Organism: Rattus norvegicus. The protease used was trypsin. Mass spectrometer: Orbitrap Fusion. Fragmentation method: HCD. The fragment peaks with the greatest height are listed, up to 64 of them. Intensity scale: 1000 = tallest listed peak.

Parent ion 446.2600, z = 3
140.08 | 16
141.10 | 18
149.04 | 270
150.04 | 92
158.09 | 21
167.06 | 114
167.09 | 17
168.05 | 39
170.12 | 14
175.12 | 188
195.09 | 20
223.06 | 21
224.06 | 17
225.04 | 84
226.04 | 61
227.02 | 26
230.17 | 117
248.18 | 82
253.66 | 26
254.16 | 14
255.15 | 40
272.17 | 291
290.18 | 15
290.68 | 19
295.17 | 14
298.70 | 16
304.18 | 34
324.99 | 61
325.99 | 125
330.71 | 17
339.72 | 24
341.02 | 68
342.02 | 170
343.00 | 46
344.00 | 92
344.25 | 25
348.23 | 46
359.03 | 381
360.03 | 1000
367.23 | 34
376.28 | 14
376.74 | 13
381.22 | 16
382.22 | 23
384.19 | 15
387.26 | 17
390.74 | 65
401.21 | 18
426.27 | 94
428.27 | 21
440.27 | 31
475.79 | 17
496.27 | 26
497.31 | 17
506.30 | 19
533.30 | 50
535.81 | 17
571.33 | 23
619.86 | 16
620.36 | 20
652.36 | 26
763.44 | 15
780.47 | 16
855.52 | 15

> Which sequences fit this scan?
[TMT6plex]-RHTVGVADPR [98%]

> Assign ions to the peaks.
158.09 y1-NH3, 175.12 y1, 230.17 intact tag, 253.66 b2-NH3^2, 254.16 y2-H2O, 255.15 y2-NH3, 272.17 y2, 304.18 b3-NH3^2, 382.22 b5-NH3^2, 390.74 b5^2, 440.27 b6^2, 475.79 b7^2, 506.30 b2-NH3, 533.30 b8^2, 763.44 b5-NH3, 780.47 b5

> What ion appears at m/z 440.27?
The peak at m/z 440.27 is the ion b6^2, which here means the first 6 residues (RHTVGV), charge 2+.